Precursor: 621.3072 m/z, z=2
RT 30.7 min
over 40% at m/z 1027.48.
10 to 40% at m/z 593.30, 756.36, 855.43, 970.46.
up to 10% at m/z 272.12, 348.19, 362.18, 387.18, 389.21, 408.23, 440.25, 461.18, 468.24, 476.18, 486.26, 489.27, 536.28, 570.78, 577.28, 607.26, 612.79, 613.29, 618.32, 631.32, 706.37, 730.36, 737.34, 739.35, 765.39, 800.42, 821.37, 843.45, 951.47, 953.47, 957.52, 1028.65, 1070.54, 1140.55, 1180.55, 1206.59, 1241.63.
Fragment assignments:
387.18,b4
389.21,y3
468.24,b5-H2O
486.26,b5
536.28,y4
570.78,y10++
593.30,y5
612.79,parent-NH3++
631.32,b6-H2O
739.35,y6-NH3
756.36,y6
855.43,y7
970.46,y8
1027.48,y9
1140.55,y10
Matches:
1) TIGDVYGFVDR (confidence 0.99)
Formula: C56H84N14O18; Bond coverage: 8 of 10; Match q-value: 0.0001; From protein: Uncharacterized protein (PDIGIT_LOCUS2632, A0A9W4U757); Species: Periconia digitata; Observed mass: 1240.600 Da; Peptide ends: one end was not made by the enzyme; Stretches of unproven order: V9-R11

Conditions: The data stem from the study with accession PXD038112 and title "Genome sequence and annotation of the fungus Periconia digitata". Taxon: Periconia digitata. Recorded for this sample: strain: Y3 (CNCM I-4278); material: mycelium. The peptides come from proteins digested with trypsin. The mass spectrometer used for acquisition was timsTOF Pro.